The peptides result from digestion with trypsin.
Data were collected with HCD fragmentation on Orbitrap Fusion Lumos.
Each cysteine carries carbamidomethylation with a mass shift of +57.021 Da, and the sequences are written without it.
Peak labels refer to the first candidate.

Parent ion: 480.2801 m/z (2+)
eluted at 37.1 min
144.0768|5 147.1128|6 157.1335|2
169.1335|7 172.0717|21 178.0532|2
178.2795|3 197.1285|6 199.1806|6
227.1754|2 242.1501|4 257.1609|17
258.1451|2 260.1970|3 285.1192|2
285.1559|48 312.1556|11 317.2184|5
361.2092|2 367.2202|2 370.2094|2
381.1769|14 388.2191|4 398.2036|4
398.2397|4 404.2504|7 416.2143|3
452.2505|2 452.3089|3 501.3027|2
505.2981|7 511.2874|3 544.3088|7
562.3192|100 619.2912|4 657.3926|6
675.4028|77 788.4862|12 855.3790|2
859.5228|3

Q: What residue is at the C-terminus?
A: Lysine, written K.

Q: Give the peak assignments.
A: y(1) = 147.1128 | y(2) = 260.1970 | y(3) = 317.2184 | y(4) = 404.2504 | y(5) = 505.2981 | y(6) = 562.3192 | y(7) = 675.4028 | y(8) = 788.4862 | y(9) = 859.5228 | b(2) = 172.0717 | b(3) = 285.1559 | b(4) = 398.2397 | y(6)-H2O = 544.3088 | y(7)-H2O = 657.3926 | a(2) = 144.0768 | a(3) = 257.1609 | internal LL-CO = 199.1806 | internal LL = 227.1754 | internal SGL = 258.1451

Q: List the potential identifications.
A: [Carbamyl]-GALLGTSGLK - 90%

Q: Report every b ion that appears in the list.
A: b2, b3 and b4.

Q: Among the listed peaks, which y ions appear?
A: y1, y2, y3, y4, y5, y6, y7, y8 and y9.

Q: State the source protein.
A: Death-associated protein kinase 3 (DAPK3, O43293, Homo sapiens), residues 401 to 410.

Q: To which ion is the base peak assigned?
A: m/z 562.3192 corresponds to y(6), i.e. the last 6 residues (GTSGLK), charge 1+.